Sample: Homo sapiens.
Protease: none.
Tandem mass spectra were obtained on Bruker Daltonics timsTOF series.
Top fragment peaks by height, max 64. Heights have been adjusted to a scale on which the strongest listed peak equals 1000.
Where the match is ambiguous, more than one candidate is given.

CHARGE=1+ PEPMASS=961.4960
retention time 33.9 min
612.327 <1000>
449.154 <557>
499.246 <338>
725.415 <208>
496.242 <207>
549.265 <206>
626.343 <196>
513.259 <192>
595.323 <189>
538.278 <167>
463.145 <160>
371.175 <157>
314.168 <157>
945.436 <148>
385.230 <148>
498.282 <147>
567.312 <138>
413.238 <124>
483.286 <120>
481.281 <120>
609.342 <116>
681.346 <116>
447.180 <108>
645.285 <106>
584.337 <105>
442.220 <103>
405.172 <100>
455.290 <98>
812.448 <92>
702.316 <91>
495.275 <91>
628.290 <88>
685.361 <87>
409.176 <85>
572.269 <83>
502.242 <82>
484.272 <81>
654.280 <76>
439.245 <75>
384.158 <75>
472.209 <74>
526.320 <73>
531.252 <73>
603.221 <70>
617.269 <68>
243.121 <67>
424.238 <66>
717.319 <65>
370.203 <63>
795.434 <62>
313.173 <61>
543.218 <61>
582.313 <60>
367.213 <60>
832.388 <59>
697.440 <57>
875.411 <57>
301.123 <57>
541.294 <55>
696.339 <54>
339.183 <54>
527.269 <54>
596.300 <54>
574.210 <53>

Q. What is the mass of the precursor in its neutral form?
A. It is 960.489 Da, since (m/z − 1.00728) × 1 gives that value.

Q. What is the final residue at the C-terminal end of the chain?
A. It is methionine (M).

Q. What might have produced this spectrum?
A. IEAVQAISM
ID confidence: 99%

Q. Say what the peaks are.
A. 314.168 b3, 370.203 int. AVQA, 413.238 b4, 531.252 y5-H2O, 541.294 b5, 549.265 y5, 584.337 a6, 612.327 b6, 725.415 b7, 812.448 b8

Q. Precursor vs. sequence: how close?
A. The error is -6.5 ppm, given a calculated m/z of 961.5023.

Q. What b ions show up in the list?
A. b3, b4, b5, b6, b7 and b8.